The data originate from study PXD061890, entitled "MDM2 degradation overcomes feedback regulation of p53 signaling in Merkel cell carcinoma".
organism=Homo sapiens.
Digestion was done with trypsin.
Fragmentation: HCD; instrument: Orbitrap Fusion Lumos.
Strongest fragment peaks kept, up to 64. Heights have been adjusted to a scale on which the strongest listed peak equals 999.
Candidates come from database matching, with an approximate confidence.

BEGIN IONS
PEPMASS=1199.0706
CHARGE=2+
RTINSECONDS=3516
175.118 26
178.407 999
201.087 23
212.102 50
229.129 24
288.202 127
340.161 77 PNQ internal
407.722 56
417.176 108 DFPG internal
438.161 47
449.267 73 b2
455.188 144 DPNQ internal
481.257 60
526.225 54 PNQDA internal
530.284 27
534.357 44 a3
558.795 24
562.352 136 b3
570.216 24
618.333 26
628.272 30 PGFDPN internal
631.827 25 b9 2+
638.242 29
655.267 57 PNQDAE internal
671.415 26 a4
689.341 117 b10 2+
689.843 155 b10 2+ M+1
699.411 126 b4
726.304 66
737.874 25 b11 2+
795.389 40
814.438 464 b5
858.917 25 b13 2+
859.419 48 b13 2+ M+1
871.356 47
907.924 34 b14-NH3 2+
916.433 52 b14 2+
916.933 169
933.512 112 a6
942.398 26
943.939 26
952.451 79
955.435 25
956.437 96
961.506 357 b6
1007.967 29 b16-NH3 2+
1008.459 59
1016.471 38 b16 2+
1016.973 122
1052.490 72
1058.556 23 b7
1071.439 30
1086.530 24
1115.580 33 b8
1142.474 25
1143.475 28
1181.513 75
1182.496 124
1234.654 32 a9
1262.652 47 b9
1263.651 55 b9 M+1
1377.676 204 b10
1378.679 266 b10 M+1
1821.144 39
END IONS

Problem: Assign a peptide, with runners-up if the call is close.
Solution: [TMTpro]-GSIHDFPGFDPNQDAEALY
Conf.: 0.99

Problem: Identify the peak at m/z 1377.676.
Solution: Identity of m/z 1377.676: b10 - the first 10 residues (GSIHDFPGFD), charge 1+.

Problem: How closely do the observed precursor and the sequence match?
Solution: The computed m/z is 1199.0695; the error is therefore +0.9 ppm.

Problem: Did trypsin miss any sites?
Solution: There are none.

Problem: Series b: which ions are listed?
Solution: b2, b3, b4, b5, b6, b7, b8, b9, b10, b11, b13, b14 and b16.